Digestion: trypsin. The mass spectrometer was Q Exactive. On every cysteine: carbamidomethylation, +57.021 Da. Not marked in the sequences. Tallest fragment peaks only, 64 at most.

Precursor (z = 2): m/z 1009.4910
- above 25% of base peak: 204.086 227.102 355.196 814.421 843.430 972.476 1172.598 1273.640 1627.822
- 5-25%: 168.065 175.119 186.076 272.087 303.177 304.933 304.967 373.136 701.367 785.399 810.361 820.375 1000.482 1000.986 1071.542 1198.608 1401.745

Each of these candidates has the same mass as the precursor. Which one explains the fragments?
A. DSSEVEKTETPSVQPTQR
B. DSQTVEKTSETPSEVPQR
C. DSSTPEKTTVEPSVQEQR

Option C, DSSTPEKTTVEPSVQEQR. Count the b and y ions that match: 2 for A, 2 for B and 11 for C.

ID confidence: firm
Identified fragments:
- y1, 175.119
- y2, 303.177
- y7, 843.430
- y8, 972.476
- y9, 1071.542
- y10, 1172.598
- y11, 1273.640
- y12, 1401.745
- y12++, 701.367
- y14, 1627.822
- y14++, 814.421
- b3-H2O, 272.087
- b4-H2O, 373.136
- prec-H2O++, 1000.482
- prec-NH3++, 1000.986
- int. PE, 227.102
- int. PEK, 355.196